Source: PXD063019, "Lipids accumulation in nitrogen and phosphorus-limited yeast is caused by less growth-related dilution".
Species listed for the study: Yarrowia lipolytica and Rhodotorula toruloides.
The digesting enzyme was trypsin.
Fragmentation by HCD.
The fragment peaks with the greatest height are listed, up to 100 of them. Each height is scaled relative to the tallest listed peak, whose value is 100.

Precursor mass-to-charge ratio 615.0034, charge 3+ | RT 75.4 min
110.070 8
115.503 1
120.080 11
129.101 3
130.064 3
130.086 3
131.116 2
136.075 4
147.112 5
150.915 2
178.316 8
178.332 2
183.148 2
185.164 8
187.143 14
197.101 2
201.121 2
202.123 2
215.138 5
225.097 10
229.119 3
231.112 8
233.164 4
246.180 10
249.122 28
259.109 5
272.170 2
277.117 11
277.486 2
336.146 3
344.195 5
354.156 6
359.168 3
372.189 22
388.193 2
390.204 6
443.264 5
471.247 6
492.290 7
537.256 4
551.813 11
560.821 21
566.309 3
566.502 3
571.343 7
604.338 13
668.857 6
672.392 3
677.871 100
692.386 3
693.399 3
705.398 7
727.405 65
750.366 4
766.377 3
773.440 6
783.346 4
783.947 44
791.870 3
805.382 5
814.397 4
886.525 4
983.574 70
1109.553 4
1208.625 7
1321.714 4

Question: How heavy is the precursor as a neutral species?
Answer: The expression (m/z − 1.00728) × 3 evaluates to 1841.988 Da.

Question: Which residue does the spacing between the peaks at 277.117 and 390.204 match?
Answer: A residue mass of 113.084, that of leucine or isoleucine (L/I), matches the observed gap of 113.087.

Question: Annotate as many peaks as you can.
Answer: 147.112 is y1 +K; 246.180 is y2 +V; 571.343 is y5 +PVE; 672.392 is y6 +T; 773.440 is y7 +T; 886.525 is y8 +I; 983.574 is y9 +P; 492.290 is y9^2+; 560.821 is y10^2+ +H; 604.338 is y11^2+ +S; 677.871 is y12^2+ +F; 727.405 is y13^2+ +V; 783.947 is y14^2+ +L; 277.117 is b2 +EF; 390.204 is b3 +L; 129.101 is y1-H2O; 130.086 is y1-NH3; 551.813 is y10-H2O^2+; 259.109 is b2-H2O; 372.189 is b3-H2O; 249.122 is a2; 187.143 is internal IT-CO; 197.101 is internal SH-CO; 201.121 is internal VE-CO; 215.138 is internal IT; 225.097 is internal SH; 229.119 is internal VE; 110.070 is imm. H; 120.080 is imm. F

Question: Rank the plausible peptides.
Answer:
  EFLVFSHPITTPVEVK, 99%

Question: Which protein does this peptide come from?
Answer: DUF3074 domain-containing protein (FGENESH: predicted gene_1.642, A0A0K3CCC2, Rhodotorula toruloides), residues 204 to 219.

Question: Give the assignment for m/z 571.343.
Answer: For m/z 571.343, the assignment is y5: the last 5 residues (PVEVK), charge 1+.

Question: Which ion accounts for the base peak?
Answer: You are looking at y12^2+ at m/z 677.871, which corresponds to the last 12 residues (FSHPITTPVEVK), charge 2+.